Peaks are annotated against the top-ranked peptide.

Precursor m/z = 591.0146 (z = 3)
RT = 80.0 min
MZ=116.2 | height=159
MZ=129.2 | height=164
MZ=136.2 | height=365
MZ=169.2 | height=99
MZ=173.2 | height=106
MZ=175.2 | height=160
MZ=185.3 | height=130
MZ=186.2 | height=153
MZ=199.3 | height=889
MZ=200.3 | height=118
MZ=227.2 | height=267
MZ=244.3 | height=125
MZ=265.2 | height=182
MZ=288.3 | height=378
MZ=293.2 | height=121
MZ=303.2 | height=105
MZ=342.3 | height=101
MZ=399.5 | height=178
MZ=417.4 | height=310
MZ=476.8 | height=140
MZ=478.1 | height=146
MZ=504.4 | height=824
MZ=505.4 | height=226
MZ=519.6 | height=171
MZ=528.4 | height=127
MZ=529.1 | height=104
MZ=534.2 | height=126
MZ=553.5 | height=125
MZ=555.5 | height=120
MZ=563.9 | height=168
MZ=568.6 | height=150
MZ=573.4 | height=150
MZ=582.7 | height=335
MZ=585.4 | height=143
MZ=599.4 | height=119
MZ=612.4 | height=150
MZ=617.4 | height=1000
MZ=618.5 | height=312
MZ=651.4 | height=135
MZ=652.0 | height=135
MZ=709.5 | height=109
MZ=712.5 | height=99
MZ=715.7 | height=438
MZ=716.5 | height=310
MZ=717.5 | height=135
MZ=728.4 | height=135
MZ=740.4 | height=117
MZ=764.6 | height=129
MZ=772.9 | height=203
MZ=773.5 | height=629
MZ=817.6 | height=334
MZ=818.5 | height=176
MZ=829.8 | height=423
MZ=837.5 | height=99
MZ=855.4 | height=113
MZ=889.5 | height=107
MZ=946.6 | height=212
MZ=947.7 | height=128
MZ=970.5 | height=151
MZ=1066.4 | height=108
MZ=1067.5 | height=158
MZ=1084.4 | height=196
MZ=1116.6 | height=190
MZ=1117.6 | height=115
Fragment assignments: 175.2 is y1 +R | 288.3 is y2 +L | 417.4 is y3 +E | 504.4 is y4 +S | 617.4 is y5 +L | 716.5 is y6 +V | 817.6 is y7 +T | 946.6 is y8 +E | 1116.6 is y10 +GI | 651.4 is y11²⁺ +K(+57.02) | 715.7 is y12²⁺ +K | 772.9 is y13²⁺ +D | 829.8 is y14²⁺ +I | 227.2 is b2 +II | 342.3 is b3 +D | 712.5 is b6 +KK(+57.02)G | 478.1 is b8²⁺ +IE | 528.4 is b9²⁺ +T | 599.4 is y5-H2O | 519.6 is b9-H2O²⁺ | 199.3 is a2 | 585.4 is precursor-H2O³⁺ | 505.4 is y4 isotope | 618.5 is y5 isotope | 717.5 is y6 isotope | 818.5 is y7 isotope | 947.7 is y8 isotope | 1117.6 is y10 isotope
Potential peptides: {"IIDKK(+57.02)GIETVLSELR": "favoured, 75%", "IIDK(+57.02)KGIETVLSELR": "outside chance, 15%"}
Same sequence; the site is what is uncertain.

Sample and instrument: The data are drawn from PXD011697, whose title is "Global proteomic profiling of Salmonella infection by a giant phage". Experimental condition: organism: Salmonella enterica serovar Typhimurium; material: cells; medium: M9CA medium with glucose. The digesting enzyme was trypsin. These spectra were measured on Orbitrap Fusion Lumos. The fragment scans are low resolution (about ±0.5 m/z).